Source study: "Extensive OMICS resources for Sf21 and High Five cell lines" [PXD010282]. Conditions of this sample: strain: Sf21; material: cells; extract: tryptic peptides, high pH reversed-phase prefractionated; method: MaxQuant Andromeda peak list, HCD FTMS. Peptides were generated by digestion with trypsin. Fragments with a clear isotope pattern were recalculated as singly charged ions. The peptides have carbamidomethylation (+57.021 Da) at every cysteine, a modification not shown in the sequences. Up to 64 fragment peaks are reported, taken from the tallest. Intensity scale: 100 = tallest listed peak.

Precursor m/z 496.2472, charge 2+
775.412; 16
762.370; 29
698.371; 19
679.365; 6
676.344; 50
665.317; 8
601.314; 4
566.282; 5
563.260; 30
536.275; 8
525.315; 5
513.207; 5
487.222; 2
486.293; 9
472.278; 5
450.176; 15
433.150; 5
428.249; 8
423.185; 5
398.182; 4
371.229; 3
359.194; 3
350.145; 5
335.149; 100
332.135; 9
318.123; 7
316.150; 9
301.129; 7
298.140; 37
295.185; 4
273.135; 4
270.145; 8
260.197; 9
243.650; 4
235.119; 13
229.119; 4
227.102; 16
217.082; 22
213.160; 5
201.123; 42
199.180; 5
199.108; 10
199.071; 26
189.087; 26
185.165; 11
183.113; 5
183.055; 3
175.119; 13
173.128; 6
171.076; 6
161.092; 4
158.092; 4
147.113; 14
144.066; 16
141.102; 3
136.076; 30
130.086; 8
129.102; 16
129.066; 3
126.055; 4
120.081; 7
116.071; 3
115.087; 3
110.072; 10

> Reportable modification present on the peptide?
No, none.

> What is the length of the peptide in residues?
It has 8 residues.

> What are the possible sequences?
DTVLIDCR [99%]

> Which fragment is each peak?
m/z 158.092: y1-NH3
m/z 173.128: int. TV-CO
m/z 175.119: y1
m/z 183.113: int. TV-H2O
m/z 185.165: int. VL-CO
m/z 189.087: a2
m/z 199.071: b2-H2O
m/z 201.123: int. TV
m/z 213.160: int. VL
m/z 217.082: b2
m/z 229.119: int. ID
m/z 298.140: b3-H2O
m/z 316.150: b3
m/z 318.123: y2-NH3
m/z 335.149: y2
m/z 433.150: y3-NH3
m/z 450.176: y3
m/z 563.260: y4
m/z 676.344: y5
m/z 775.412: y6

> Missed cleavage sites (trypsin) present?
It has none.